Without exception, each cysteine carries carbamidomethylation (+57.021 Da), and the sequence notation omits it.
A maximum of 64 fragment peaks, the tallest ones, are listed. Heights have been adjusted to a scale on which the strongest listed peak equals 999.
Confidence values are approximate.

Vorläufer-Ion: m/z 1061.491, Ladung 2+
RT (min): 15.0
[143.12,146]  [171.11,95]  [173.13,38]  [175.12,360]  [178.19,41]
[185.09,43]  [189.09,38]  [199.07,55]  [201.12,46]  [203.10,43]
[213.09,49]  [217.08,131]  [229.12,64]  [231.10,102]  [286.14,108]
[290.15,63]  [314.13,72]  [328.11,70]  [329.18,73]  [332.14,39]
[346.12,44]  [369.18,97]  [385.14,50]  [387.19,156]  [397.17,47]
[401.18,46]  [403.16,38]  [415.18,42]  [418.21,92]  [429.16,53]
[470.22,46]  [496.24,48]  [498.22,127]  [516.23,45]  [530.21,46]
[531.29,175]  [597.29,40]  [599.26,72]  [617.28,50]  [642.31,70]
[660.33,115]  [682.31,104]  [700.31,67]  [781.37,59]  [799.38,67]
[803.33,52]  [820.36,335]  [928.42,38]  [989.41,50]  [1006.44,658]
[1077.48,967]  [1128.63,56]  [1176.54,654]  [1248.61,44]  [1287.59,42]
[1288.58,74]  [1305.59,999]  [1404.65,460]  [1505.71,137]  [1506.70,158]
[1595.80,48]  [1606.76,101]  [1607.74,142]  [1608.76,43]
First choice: GLDTETTVEVAWCELQDR
Reliability: 99%
Other possibilities: none close
Modified residues: only the fixed ones | Matched intensity: 84% | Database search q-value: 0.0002 | Residues whose order the peaks leave open: G1-L2
Ions assigned:
ion	m/z
y1	175.12
y2	290.15
y3	418.21
y4	531.29
y5	660.33
y6	820.36
y7	1006.44
y8	1077.48
y9	1176.54
y10	1305.59
y11	1404.65
y12	1505.71
y13	1606.76
b2	171.11
b3	286.14
b4	387.19
b5	516.23
b6	617.28
y3-NH3	401.18
y6-NH3	803.33
y7-NH3	989.41
y10-H2O	1287.59
b4-H2O	369.18
b5-H2O	498.22
b6-H2O	599.26
b7-H2O	700.31
b8-H2O	799.38
b9-H2O	928.42
a2	143.12
int. TV-CO	173.13
int. TT-H2O	185.09
int. DT-CO	189.09
int. DT-H2O	199.07
int. TV	201.12
int. TT	203.10
int. TE-H2O	213.09
int. DT	217.08
int. LD	229.12
int. TE	231.10
int. TET-H2O	314.13
int. DTE-H2O	328.11
int. TET	332.14
int. DTE	346.12

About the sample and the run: The peptides come from proteins digested with trypsin. Acquired on Orbitrap Fusion Lumos.